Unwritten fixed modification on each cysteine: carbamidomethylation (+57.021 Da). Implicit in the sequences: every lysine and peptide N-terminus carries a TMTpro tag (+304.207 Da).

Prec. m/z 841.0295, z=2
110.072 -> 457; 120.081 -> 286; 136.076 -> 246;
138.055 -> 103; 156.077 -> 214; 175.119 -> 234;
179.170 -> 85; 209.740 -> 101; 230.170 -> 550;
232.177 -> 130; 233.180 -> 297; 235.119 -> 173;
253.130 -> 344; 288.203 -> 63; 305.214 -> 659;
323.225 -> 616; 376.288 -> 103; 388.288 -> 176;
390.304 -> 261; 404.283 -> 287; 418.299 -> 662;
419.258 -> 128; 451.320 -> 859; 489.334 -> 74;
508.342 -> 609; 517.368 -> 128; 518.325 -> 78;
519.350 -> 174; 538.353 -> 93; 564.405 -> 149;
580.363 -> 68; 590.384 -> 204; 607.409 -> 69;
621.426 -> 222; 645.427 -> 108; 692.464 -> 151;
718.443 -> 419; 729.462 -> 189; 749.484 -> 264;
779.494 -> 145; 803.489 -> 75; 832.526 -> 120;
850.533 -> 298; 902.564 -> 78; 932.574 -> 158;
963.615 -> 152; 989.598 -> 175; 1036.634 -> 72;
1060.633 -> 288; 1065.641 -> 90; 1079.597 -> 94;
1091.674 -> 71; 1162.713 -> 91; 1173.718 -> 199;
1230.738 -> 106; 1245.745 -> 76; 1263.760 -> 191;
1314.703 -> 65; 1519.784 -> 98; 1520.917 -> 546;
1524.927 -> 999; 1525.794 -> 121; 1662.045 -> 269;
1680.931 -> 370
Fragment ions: cleaved tag (305.214) | a1 (390.304) | b1 (418.299) | y1 (451.320) | y2 (508.342) | b2 (519.350) | b3 (590.384) | y3 (621.426) | y4 (692.464) | b4 (718.443) | y5 (749.484) | y6 (850.533) | b6 (932.574) | y7 (963.615) | b7 (989.598) | b8 (1060.633) | y8 (1091.674) | y9 (1162.713) | b9 (1173.718) | b10 (1230.738) | y10-H2O (1245.745) | y10 (1263.760)
Possible identities:
#1 ITAQLTGAIGK - secure, 99%
Mods: only the fixed ones; Chemical formula: C63[13C]14H135N15[15N]4O21; Intensity explained: 42%; Bond coverage: 10 of 10; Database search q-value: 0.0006

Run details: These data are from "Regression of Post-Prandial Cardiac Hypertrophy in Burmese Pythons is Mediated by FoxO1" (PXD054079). Biological source: Python bivittatus. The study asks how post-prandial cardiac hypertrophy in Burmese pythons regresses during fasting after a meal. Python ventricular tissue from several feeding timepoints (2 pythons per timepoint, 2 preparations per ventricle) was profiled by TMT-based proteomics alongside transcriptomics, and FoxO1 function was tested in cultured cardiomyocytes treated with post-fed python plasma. enzyme=trypsin. Instrument = Q Exactive HF-X. The software merged each recognised isotope cluster into one peak at charge 1.